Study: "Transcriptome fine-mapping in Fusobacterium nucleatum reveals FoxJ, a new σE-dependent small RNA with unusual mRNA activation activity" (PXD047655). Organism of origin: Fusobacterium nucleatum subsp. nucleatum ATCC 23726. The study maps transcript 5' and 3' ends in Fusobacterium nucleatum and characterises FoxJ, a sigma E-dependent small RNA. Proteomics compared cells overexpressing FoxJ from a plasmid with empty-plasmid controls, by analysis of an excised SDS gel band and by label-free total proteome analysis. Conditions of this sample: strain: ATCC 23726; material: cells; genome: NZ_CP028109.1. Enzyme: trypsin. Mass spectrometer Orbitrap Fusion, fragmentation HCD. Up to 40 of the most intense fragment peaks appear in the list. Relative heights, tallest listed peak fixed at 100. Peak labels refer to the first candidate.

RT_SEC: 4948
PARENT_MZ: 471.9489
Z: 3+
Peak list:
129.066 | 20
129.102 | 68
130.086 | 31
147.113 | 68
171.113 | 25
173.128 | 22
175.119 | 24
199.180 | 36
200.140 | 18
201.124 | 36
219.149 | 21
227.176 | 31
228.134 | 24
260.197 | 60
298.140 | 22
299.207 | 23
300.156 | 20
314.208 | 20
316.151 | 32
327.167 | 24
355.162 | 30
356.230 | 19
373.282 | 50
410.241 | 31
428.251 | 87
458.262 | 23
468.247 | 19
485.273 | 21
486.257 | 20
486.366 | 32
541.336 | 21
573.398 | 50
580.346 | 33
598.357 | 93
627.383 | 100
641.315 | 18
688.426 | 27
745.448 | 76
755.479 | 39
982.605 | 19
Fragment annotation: y1+ (147.113), y2+ (260.197), y3+ (373.282), y4+ (486.366), y5+ (573.398), y6+ (688.426), y7+ (745.448), b3+ (299.207), b4+ (428.251), b5+ (541.336), b6+ (598.357), y1-H2O+ (129.102), y1-NH3+ (130.086), b4-H2O+ (410.241), b6-H2O+ (580.346), GA internal (129.066), GI internal (171.113), SI-CO internal (173.128), IL-CO internal (199.180), SI internal (201.124), IL internal (227.176), N(deam)SI-H2O internal (298.140), GIE internal (300.156), SIL internal (314.208), N(deam)SI internal (316.151)
Top candidate: KGIELGAGN(deam)SILIK (confidence 99%)
Modified residues: deamidation on N9 | Molecular formula: C63H112N16O20 | Calculated monoisotopic mass: 1412.8239 Da | Error: +0.7 ppm | Explained intensity: 71% | From protein: Enolase (eno, Q8RI55) | Position in protein: 330-343 | Taxon: Fusobacterium nucleatum | Residues whose order the peaks leave open: K1-I3